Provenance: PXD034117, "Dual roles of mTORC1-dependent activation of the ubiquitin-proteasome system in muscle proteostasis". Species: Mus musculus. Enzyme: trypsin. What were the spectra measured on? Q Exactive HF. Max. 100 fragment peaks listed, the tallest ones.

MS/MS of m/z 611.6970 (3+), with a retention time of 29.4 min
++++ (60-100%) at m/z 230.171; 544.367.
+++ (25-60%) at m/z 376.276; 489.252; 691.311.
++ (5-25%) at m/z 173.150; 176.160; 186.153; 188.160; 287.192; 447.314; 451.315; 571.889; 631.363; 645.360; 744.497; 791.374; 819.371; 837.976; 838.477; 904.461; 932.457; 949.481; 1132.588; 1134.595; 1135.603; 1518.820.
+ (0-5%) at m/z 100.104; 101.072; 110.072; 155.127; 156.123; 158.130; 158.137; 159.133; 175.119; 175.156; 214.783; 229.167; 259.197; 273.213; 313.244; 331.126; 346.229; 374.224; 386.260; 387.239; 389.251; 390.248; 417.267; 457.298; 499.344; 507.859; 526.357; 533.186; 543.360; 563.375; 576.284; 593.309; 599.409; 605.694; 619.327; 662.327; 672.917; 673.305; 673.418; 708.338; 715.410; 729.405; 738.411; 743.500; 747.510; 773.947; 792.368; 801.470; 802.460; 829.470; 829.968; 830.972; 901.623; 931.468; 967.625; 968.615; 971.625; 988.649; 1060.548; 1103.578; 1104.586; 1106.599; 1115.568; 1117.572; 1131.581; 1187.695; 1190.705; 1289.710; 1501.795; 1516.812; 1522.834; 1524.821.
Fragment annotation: y1 +K[+229.1629] at 376.276, y2 +A at 447.314, y3 +P at 544.367, y4 +K[+229.1629] at 901.623, y4++ at 451.315, y5++ +L at 507.859, y6++ +Q at 571.889, y8++ +SD at 672.917, y10++ +SD at 773.947, b1 +[+229.1629]-G at 287.192, b2 +S at 374.224, b3 +D at 489.252, b4 +S at 576.284, b5 +D at 691.311, b6 +Q at 819.371, b7 +L at 932.457, b8 +K[+229.1629] at 1289.710, b8++ at 645.360, b10++ +PA at 729.405, y3-H2O at 526.357, y5-NH3++ at 499.344, y6-NH3++ at 563.375, b5-H2O at 673.305, a1 at 259.197, a2 at 346.229, a6 at 791.374, a7 at 904.461, p-H2O+++ at 605.694, internal SDQ at 331.126, internal QLK[+229.1629] at 599.409, imm. Q at 101.072, cleaved tag at 230.171, y8++ M+1 at 673.418
Rank 1: [+229.1629]-GSDSDQLK[+229.1629]PAK[+229.1629]
Probability: 0.99
Mods: a TMT 6/10/11-plex tag on the N-terminus, a TMT 6/10/11-plex tag on K8 and a TMT 6/10/11-plex tag on K11 | Chemical formula: C71[13C]12H140N17[15N]3O25 | Calculated monoisotopic mass: 1832.0612 Da | Precursor mass error: +4.3 ppm | Bonds covered: 10 of 10 | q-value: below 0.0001 | Order not fixed by the main ion series: none